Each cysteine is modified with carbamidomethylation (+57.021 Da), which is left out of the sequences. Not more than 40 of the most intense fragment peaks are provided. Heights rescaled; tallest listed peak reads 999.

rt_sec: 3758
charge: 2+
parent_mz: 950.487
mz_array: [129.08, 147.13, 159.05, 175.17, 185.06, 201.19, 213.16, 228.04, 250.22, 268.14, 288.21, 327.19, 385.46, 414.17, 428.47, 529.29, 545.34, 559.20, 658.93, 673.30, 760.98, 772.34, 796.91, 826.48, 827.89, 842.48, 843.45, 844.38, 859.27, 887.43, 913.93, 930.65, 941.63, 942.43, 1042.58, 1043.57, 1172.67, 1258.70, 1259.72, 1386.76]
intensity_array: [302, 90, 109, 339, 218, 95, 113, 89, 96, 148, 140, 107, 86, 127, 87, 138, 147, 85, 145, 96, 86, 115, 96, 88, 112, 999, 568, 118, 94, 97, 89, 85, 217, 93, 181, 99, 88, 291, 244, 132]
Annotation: [(175.17, "y1"), (288.21, "y2"), (842.48, "y8"), (1042.58, "y10"), (1258.70, "y12"), (1386.76, "y14"), (201.19, "a2"), (843.45, "y8 13C"), (1043.57, "y10 13C"), (1259.72, "y12 13C")]
Proposed sequence: IDPSTGASETVPGEVATLR (prob. 0.90)
Chemical formula: C80H134N22O31
Explained intensity: 46%
Residues whose order the peaks leave open: I1-T5, G6-A7, S8-E9, T10-V11, P12-T17

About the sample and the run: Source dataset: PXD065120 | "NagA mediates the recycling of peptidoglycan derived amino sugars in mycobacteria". The sample was taken from Mycolicibacterium smegmatis. Recorded for this sample: material: whole cells; medium: Middlebrook 7H9; time: mid-exponential phase (OD600 0.8); genotype: wild type. Protease: trypsin. Recorded on Orbitrap Fusion. Fragment masses are of low resolution, good to about 0.5 m/z.